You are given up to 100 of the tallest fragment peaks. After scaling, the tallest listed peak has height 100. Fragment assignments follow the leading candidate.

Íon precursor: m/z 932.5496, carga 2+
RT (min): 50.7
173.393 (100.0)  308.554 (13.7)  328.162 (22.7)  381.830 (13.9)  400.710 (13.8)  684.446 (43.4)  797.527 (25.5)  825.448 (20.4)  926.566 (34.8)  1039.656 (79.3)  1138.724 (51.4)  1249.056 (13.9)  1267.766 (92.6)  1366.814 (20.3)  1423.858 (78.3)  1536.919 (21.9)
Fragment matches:
684.45: y6
797.53: y7 +L
926.57: y8 +E
1039.66: y9 +I
1138.72: y10 +V
1267.77: y11 +E
1423.86: y13 +GV
328.16: b3 +AQQ
825.45: b8
Match: AQQLGVEVIELPVLLSR, 99%
Formula: C84H146N22O25 | Error: +0.9 ppm | Bond coverage: 8 of 16 | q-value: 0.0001 | Protein match: DNA ligase (ligA, A0A0D8FYL9) | Taxon: Ferrimicrobium acidiphilum | Neutral mass: 1863.085 Da | Residues the ladder does not order: A1-Q3, G5-V6, P12-R17

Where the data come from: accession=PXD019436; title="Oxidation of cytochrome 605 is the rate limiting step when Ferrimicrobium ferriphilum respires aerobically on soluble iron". The origin of the sample is Ferrimicrobium acidiphilum DSM 19497. Sample details: run type: fraction series; strain: DSM 19497; material: cells; fraction: basic reverse phase fraction 02. Proteins were proteolysed with trypsin. For these measurements the instrument was Orbitrap Fusion and fragmentation was done by HCD.